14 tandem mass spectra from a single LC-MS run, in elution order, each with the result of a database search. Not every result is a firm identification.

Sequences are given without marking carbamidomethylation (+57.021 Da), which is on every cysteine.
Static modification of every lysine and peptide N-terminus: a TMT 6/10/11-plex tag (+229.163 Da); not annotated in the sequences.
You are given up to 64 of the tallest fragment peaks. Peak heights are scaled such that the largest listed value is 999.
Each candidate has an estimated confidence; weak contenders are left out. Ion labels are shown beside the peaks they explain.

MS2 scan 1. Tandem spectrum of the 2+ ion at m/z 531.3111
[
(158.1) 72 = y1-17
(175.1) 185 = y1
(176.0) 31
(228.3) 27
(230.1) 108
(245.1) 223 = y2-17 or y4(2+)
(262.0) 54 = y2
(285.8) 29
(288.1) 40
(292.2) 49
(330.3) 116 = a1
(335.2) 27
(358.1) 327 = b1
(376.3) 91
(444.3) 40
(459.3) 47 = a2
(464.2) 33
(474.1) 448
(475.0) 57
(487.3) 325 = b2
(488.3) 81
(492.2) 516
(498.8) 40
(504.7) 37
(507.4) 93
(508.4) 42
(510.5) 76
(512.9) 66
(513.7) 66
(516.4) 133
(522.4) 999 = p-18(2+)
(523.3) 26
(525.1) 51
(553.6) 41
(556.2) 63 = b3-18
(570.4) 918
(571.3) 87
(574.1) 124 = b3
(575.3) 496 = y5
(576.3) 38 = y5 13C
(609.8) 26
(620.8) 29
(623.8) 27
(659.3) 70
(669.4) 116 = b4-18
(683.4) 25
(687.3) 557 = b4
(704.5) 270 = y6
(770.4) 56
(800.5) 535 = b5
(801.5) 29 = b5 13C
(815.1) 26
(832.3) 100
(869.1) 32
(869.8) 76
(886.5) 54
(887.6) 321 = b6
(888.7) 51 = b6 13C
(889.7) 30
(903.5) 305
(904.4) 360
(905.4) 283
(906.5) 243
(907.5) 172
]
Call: QESLLSR [99%]
Mass error: -0.3 ppm

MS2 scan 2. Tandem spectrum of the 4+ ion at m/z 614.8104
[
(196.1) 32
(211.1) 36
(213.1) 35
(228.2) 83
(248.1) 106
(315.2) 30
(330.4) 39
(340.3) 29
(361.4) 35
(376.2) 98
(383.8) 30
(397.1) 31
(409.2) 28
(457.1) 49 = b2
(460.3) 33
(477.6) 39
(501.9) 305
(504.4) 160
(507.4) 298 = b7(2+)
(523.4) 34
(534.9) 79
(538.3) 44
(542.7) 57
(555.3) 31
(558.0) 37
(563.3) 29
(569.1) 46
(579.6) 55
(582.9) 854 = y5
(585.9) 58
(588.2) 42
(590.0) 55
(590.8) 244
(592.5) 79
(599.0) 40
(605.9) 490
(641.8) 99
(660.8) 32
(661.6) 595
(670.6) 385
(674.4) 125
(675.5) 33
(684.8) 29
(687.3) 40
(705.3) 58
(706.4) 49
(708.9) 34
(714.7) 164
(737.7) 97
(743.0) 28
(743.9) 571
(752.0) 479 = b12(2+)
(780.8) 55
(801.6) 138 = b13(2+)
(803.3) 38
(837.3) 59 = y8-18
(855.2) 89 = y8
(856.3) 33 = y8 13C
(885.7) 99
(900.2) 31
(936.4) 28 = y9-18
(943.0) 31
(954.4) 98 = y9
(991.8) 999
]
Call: VQSCPDPAVYGVVQSGDHVGR [90%]
Mass error: +0.3 ppm

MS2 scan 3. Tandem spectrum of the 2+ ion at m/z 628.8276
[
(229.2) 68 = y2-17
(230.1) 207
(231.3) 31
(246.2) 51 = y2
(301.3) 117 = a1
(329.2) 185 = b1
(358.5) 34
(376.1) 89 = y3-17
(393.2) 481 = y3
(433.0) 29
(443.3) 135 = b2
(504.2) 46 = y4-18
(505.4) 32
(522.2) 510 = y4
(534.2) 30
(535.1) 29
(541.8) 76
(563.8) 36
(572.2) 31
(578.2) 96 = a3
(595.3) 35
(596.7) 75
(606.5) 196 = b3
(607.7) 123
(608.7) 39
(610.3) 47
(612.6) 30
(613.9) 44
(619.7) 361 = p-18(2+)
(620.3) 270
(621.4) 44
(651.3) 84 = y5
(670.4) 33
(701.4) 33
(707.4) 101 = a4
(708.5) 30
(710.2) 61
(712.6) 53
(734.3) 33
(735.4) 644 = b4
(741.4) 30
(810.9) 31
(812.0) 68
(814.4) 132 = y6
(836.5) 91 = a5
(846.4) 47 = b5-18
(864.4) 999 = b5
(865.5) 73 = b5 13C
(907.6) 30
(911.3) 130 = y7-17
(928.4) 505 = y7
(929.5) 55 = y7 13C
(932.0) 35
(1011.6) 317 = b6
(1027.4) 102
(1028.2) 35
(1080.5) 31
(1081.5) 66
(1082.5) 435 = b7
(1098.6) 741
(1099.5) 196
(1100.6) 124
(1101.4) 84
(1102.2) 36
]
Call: VNYEEFAR [99%]
Mass error: +0.5 ppm

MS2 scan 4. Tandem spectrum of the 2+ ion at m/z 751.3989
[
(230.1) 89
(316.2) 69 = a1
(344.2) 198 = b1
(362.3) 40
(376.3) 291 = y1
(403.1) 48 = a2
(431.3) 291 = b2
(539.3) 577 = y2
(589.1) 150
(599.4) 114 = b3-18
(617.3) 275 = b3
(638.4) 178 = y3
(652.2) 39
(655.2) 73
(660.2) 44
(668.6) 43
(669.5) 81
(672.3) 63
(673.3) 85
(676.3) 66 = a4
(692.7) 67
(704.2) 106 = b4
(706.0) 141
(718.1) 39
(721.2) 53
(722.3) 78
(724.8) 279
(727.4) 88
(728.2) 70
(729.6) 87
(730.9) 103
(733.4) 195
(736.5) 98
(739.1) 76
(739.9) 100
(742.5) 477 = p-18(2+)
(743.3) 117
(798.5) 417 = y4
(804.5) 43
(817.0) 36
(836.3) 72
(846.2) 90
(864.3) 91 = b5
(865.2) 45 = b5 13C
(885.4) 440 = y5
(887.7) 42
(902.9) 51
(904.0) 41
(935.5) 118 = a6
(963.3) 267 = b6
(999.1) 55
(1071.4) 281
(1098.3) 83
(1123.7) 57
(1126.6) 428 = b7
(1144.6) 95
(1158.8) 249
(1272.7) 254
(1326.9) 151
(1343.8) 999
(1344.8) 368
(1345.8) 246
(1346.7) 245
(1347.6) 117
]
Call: NSWSCVYK [99%]
Mass error: +2.1 ppm

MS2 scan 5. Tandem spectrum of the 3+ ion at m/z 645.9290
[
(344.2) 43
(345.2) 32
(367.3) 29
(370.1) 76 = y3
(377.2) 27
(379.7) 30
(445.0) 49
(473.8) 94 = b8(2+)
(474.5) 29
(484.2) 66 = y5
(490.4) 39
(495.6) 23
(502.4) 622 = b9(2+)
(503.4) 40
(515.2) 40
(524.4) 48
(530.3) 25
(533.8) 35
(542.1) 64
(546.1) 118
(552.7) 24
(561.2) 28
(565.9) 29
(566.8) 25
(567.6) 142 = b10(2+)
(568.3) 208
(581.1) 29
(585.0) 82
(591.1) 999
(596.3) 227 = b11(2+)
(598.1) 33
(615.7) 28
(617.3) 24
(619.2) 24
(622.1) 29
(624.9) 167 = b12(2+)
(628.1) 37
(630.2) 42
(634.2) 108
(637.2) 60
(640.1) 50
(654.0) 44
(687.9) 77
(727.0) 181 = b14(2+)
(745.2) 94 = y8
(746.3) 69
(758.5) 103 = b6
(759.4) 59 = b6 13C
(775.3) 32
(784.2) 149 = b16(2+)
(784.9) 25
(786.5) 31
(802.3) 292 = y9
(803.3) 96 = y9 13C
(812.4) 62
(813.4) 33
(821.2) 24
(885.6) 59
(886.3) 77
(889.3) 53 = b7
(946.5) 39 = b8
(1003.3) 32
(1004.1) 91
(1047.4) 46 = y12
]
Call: DPGMGAMGGMGGGM[+15.9949]GGGM[+15.9949]F [90%]
Mass error: -0.2 ppm

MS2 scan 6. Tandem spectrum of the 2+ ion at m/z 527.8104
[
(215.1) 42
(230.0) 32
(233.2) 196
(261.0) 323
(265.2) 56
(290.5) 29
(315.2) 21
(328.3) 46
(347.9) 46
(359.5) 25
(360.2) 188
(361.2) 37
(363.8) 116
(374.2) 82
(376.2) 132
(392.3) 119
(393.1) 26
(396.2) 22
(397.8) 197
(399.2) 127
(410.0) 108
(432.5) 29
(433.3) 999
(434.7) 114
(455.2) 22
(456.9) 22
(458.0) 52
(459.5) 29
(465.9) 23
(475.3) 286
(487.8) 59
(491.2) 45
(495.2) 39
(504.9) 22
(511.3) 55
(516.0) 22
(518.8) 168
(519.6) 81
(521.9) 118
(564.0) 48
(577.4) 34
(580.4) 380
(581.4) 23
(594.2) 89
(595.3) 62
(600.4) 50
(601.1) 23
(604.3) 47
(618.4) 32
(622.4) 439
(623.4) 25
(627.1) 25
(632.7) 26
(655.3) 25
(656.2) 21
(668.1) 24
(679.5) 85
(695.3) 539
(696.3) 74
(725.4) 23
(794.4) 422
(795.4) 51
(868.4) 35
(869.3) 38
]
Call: unassigned

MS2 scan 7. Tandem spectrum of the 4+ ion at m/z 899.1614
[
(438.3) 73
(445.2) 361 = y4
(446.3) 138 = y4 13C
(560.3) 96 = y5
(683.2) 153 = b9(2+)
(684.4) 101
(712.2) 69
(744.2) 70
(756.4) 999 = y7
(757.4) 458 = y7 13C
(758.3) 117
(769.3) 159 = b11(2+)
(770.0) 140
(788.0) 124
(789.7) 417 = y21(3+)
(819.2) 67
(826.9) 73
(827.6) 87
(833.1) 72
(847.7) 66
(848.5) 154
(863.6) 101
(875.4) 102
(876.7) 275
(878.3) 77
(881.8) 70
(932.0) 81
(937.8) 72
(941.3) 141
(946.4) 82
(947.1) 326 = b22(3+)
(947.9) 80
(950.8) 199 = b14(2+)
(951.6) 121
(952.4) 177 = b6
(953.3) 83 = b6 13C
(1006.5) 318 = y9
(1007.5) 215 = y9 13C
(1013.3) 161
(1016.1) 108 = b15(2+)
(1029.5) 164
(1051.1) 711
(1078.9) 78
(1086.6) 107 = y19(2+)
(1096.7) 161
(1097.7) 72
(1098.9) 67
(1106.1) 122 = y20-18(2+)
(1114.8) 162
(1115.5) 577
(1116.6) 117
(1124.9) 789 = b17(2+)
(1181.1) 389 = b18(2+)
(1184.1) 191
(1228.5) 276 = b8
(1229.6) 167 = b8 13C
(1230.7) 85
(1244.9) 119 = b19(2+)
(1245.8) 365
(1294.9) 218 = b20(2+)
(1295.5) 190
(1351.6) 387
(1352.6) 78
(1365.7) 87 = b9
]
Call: YGENCVYLHGDSCDMCGLQVLHPVDAAQR [99%]
Mass error: +0.2 ppm

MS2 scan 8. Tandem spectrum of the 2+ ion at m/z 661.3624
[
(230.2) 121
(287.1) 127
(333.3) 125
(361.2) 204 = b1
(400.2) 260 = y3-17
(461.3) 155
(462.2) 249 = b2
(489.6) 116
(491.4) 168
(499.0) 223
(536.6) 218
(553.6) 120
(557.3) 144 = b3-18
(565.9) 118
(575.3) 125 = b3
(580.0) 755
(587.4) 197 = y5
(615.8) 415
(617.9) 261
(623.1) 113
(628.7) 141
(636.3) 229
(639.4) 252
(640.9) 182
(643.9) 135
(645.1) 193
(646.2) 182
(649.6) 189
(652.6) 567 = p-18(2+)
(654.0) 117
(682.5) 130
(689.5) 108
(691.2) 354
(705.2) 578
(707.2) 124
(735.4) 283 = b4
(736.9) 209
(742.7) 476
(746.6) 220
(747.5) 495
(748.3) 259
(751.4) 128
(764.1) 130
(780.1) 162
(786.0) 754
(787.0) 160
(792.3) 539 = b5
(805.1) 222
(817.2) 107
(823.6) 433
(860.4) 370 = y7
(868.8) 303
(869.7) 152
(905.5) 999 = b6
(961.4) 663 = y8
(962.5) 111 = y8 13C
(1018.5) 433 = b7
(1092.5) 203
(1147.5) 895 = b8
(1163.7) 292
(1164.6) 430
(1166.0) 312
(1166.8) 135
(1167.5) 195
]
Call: MTICGILER [99%]
Mass error: +0.4 ppm

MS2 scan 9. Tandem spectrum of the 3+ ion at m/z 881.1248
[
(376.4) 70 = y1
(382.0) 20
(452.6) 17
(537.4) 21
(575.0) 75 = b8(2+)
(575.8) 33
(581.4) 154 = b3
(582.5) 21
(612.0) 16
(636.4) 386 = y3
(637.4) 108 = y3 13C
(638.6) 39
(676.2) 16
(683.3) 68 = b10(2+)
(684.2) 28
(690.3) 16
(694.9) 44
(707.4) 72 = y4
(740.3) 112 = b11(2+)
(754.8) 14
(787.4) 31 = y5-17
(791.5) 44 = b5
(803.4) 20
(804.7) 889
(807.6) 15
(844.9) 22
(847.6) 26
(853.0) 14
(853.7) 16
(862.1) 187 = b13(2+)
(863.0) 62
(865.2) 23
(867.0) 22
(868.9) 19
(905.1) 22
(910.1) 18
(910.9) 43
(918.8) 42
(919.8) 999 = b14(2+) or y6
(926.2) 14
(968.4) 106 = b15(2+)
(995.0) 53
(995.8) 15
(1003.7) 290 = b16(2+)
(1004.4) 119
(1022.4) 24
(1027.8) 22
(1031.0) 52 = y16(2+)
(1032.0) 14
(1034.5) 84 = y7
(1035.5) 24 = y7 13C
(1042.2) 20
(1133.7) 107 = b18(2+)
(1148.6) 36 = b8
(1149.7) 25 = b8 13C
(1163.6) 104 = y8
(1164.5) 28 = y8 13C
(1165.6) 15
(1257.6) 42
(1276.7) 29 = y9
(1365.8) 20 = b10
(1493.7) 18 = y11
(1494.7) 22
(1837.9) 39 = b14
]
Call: TLHPLLEDGCIEDDPAPYK [99%]
Mass error: +0.6 ppm

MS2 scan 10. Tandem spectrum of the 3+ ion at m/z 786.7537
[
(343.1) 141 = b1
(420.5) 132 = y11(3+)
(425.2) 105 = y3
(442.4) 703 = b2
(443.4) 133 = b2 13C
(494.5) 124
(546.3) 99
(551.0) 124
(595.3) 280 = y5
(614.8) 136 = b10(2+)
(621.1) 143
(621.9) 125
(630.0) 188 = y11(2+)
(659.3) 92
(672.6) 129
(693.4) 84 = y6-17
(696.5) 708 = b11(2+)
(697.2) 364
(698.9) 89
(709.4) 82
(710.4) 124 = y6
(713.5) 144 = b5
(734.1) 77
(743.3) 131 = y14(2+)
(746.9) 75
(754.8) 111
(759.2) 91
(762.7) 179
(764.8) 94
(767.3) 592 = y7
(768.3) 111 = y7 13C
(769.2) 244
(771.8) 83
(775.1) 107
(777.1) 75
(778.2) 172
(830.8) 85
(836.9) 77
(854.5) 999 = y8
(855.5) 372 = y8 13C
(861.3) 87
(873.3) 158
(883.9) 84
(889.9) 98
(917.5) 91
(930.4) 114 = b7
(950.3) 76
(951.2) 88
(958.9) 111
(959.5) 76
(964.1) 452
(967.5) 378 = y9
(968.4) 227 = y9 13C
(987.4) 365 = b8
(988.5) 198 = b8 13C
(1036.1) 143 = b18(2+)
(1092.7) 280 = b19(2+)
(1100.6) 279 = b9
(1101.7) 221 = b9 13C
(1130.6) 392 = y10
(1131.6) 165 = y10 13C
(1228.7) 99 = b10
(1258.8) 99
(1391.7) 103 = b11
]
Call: LVPSSCGGLQYISGDGLHLR [99%]
Mass error: +1.2 ppm

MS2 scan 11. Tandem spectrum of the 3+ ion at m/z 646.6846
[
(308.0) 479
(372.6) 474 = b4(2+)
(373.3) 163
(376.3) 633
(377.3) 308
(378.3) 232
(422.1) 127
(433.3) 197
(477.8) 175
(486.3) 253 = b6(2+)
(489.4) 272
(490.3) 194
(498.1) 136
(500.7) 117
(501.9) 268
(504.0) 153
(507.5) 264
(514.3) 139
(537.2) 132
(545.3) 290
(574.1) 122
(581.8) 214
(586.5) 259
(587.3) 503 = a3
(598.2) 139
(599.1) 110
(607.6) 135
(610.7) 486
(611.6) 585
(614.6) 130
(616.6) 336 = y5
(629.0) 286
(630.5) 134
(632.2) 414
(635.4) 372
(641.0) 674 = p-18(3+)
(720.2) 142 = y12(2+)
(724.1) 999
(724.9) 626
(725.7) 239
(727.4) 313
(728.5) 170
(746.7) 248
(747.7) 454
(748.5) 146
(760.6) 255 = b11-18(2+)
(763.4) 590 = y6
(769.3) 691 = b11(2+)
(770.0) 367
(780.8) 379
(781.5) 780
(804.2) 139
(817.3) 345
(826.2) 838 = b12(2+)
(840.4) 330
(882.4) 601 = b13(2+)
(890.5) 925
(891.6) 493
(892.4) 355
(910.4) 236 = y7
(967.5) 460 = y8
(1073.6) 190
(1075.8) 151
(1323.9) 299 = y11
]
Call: NRDELNGFFNTLIR [99%]
Mass error: -0.1 ppm

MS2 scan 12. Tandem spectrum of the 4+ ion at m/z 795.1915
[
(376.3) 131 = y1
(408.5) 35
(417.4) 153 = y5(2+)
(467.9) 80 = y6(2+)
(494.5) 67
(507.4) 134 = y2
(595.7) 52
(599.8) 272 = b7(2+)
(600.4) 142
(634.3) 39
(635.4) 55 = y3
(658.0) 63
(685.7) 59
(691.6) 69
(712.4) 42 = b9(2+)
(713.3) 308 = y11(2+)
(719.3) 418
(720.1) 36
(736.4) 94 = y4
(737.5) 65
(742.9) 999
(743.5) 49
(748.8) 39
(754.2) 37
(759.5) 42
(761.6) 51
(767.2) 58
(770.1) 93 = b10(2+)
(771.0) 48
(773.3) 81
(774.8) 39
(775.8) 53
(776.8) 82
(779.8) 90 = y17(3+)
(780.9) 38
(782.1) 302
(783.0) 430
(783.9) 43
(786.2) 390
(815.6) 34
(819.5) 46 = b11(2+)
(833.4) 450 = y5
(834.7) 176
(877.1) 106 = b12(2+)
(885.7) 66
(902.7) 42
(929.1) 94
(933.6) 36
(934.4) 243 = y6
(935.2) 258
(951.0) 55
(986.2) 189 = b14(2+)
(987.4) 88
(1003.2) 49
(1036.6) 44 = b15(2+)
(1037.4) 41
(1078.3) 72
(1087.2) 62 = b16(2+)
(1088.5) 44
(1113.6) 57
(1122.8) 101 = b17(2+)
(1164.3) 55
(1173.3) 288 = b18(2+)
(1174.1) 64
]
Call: DLLNGVKPQDVDFATTATPTQMK [99%]
Mass error: +0.3 ppm

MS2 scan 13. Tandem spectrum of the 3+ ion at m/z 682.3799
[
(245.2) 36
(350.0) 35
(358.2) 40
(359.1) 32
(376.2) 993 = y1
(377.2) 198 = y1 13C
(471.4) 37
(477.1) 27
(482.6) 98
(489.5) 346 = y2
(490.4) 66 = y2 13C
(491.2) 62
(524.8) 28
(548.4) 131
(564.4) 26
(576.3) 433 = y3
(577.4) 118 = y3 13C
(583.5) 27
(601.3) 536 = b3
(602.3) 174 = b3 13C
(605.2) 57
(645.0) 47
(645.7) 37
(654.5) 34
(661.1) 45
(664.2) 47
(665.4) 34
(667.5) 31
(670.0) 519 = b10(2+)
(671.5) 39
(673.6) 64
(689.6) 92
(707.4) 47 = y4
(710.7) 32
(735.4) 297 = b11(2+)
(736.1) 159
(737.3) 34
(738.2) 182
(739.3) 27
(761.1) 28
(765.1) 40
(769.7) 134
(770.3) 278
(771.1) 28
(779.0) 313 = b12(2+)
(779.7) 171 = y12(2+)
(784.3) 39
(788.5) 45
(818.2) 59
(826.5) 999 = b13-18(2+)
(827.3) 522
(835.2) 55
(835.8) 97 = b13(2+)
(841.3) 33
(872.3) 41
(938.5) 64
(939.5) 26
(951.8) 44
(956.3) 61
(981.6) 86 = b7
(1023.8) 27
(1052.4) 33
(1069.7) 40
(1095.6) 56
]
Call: EELPPSVLDEMSLK [99%]
Mass error: +0.5 ppm

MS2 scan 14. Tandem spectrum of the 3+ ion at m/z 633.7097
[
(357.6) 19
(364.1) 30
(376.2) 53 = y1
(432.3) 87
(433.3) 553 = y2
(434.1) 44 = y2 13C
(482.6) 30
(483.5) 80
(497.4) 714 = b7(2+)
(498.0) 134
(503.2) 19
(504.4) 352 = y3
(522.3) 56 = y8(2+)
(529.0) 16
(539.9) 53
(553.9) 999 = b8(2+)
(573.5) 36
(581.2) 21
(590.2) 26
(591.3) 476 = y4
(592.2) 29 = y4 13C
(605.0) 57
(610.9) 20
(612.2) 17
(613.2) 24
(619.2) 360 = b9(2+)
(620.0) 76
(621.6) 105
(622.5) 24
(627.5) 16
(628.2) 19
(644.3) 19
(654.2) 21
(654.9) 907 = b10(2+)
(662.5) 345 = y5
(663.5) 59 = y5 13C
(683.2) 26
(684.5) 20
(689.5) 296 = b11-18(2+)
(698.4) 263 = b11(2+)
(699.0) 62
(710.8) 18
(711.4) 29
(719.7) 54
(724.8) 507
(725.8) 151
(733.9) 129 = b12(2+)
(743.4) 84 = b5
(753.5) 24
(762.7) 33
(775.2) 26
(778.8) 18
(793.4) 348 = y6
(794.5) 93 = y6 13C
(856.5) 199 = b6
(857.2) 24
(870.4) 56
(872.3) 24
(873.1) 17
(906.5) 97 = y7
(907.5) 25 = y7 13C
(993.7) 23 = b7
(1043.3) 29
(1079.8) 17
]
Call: LGELTLHLMASAGK [99%]
Mass error: +0.4 ppm

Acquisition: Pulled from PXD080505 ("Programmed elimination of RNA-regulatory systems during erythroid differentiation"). Species listed for the study: Homo sapiens and Mus musculus. Sorted reticulocytes lysed in urea, reduced/alkylated, chloroform-methanol precipitated, Trypsin/LysC digested, TMT labeled, pooled, basic pH reversed-phase fractionated (12 fractions), nanoLC on Accucore C18, Orbitrap Lumos/Ascend with FAIMS in SPS-MS3 mode. Sample details: material: sorted blood reticulocytes; method: TMT multiplexed, SPS-MS3 with FAIMS; fraction: BPRP fraction 12. Digestion was done with trypsin. Note that fragmentation was by CID. Fragment masses are of low resolution, good to about 0.5 m/z.